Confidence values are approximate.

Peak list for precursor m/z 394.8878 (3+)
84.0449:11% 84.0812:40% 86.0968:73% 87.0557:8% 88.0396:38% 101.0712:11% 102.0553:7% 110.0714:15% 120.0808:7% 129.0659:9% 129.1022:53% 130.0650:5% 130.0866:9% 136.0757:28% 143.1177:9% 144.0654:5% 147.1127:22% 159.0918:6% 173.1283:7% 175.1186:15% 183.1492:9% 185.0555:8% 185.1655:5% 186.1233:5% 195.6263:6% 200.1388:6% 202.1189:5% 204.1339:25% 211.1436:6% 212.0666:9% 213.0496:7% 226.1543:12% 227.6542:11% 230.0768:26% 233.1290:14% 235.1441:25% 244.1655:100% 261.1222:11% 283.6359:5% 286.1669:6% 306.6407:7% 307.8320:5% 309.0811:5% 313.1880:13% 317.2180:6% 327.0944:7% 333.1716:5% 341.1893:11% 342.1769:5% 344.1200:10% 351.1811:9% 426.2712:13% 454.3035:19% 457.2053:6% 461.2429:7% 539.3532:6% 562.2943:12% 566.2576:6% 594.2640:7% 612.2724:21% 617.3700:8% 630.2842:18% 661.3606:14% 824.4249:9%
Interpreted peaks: y1 at 147.1127 | y2 at 244.1655 | y4 at 454.3035 | y4 2+ at 227.6542 | b5 at 630.2842 | y1-H2O at 129.1022 | y1-NH3 at 130.0866 | y2-H2O at 226.1543 | b5-H2O at 612.2724 | b5-H2O 2+ at 306.6407 | b8-H2O 2+ at 461.2429 | a1 at 102.0553 | E-H2O immonium at 84.0449 | K-NH3 immonium at 84.0812 | L/I immonium at 86.0968 | D immonium at 88.0396 | Q immonium at 101.0712
Matches:
  EQRDTVPIPK (confidence 90%)
Calculated mass: 1181.6404 Da
Error: +1.0 ppm
Share of listed intensity explained: 51%
Backbone bonds with an ion: 4 of 9
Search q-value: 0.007
From protein: Phosphoenolpyruvate carboxykinase, cytosolic [GTP] (PCK1, Q8HYZ4)
Residues: 98-107
Species: Bos taurus

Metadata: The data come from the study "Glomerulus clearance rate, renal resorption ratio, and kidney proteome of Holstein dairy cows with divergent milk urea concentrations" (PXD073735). Species sampled: Bos taurus. Conditions of this sample: strain: German Holstein; material: kidney cortex and medulla; medium: total mixed ration, 15% crude protein. Digestion was done with trypsin. Tandem mass spectra were obtained on Q Exactive HF.